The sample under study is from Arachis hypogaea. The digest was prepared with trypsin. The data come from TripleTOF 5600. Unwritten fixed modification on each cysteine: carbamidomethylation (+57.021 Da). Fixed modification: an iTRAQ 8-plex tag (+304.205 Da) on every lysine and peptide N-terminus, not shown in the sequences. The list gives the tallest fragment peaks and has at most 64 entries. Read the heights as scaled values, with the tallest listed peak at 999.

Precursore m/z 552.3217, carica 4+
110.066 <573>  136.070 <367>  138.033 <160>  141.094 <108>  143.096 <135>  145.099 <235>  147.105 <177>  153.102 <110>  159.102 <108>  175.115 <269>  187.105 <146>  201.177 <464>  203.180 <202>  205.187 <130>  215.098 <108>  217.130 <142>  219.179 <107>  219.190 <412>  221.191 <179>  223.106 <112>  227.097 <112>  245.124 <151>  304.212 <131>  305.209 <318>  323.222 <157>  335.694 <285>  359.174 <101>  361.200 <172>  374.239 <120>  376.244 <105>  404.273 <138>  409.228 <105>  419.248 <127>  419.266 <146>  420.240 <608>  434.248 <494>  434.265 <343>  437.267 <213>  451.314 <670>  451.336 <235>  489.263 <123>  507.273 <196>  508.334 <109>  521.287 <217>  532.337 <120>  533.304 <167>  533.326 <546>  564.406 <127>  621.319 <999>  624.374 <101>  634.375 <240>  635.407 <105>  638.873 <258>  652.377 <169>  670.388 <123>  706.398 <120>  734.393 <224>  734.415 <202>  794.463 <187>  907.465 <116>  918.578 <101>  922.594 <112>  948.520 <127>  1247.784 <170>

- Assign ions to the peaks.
  - 304.212: y2^2+
- 918.578: y5
- 638.873: y8^2+
- 434.248: b1
- 533.326: b2
- 670.388: b3
- 335.694: b3^2+
- 409.228: b4^2+
- 652.377: b3-H2O
- 734.393: b10-NH3^2+

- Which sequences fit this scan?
  * EVHFLPFNPVDKR: near certain, 99%